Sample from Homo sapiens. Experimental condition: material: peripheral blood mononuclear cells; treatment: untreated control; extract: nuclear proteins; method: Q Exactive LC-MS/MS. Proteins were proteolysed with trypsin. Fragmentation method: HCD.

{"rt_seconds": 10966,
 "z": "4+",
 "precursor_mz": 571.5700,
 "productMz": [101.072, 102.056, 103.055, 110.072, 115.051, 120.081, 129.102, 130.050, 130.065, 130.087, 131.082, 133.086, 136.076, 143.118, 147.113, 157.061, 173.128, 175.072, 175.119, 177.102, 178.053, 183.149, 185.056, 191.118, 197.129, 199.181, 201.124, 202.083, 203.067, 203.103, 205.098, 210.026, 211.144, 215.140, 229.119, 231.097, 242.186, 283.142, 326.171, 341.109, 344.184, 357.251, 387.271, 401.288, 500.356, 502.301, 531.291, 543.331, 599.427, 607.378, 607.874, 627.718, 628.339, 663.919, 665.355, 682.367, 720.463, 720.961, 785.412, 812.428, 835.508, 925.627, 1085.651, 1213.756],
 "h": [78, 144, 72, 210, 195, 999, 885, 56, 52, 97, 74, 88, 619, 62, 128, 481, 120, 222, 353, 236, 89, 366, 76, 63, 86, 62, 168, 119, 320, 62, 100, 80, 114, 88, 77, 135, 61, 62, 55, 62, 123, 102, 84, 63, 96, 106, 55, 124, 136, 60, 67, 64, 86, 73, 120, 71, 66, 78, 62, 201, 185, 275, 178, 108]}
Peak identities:
102.06 → imm E
175.07 → a(2)
175.12 → y(1)
185.06 → b(2)-H2O
203.07 → b(2)
326.17 → int. LTE-H2O
344.18 → int. LTE
401.29 → y(3)
500.36 → y(4)
543.33 → y(9)(2+)
599.43 → y(5)
607.38 → y(10)(2+)
607.87 → y(10)(2+)+i
628.34 → b(17)(3+)
663.92 → y(11)(2+)
720.46 → y(12)(2+)
720.96 → y(12)(2+)+i
835.51 → y(14)(2+)
925.63 → y(8)
1085.65 → y(9)
1213.76 → y(10)
Likeliest peptide: SDSNPLTEILKC[+57.0215]PTKVVLLR
Confidence in the match: 90%
Molecular formula: C100H175N27O31S; Monoisotopic mass: 2282.2668 Da; Precursor mass error: -7.0 ppm; Bond coverage: 11 of 19; Organism: Homo sapiens; Neutral mass: 2282.251 Da